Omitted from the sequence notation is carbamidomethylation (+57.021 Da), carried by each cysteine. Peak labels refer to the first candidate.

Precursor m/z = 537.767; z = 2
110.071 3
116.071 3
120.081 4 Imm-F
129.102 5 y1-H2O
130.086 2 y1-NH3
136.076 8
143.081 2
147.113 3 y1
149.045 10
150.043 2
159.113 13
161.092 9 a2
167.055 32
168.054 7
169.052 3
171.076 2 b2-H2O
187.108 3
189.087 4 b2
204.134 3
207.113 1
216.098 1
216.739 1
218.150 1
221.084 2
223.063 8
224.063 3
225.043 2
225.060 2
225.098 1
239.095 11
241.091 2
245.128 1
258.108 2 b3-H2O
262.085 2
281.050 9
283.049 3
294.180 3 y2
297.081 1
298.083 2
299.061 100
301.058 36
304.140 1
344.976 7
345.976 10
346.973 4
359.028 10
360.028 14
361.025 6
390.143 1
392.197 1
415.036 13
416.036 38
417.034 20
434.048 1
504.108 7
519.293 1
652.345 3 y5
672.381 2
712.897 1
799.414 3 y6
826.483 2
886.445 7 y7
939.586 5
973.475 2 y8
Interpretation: TSSFNPFFK
ID confidence: highly likely, 90%
Other contenders: -
Theoretical neutral mass: 1073.5182 Da; Intensity explained: 10%; Backbone bonds with an ion: 6 of 8; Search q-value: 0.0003; From protein: Actin cytoskeleton-regulatory complex protein PAN1 (A0A0F7SIR3); Residues: 827-835; Organism: Phaffia rhodozyma; Residues whose order the peaks leave open: N5-F7

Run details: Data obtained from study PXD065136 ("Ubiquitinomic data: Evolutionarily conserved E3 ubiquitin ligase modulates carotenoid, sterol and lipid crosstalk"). Organism(s): Phaffia rhodozyma. Experimental condition: strain: CBS 6938; material: cells; time: 12 h culture; extract: K-ε-GG ubiquitin remnant peptide enrichment. The digestion used trypsin. Measured on Q Exactive HF-X (HCD).